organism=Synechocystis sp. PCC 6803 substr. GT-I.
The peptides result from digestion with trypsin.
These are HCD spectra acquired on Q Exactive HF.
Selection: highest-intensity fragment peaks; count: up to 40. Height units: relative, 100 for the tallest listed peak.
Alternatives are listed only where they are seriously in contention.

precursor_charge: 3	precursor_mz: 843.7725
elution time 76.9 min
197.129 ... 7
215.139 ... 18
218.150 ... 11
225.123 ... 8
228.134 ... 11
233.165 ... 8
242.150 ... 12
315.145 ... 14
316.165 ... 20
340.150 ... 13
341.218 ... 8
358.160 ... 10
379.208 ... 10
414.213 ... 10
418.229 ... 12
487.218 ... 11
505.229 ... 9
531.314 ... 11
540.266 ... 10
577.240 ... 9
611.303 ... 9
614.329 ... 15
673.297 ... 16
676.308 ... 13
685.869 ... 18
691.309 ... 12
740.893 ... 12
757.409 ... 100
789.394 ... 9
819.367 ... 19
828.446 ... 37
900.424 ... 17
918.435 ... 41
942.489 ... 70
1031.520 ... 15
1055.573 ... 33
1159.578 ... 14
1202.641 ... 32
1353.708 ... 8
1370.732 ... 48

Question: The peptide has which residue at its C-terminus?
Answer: The residue is lysine (K).

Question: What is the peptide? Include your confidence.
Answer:
- EIDFWQVIQPAFLNAPELAEAK [0.99]

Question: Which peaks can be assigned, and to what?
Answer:
ion	m/z
a2	215.14
y2	218.15
b2-H2O	225.12
int(QV)	228.13
int(IQ)	242.15
int(WQ)	315.15
int(PAF)	316.17
b3-H2O	340.15
int(QVI)	341.22
b3	358.16
y7++	379.21
int(WQV)	414.21
y4	418.23
b4-H2O	487.22
b4	505.23
y5	531.31
int(PELAE)	540.27
int(DFWQ)	577.24
int(PELAEA)	611.30
int(PAFLNA)	614.33
b5-H2O	673.30
y13++	685.87
b5	691.31
y14-H2O++	740.89
y7	757.41
b6	819.37
y8	828.45
b7-H2O	900.42
b7	918.44
y9	942.49
b8	1031.52
y10	1055.57
b9	1159.58
y11	1202.64
y13-NH3	1353.71
y13	1370.73

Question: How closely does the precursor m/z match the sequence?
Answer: The calculated m/z equals 843.7723; accordingly, the error equals +0.2 ppm.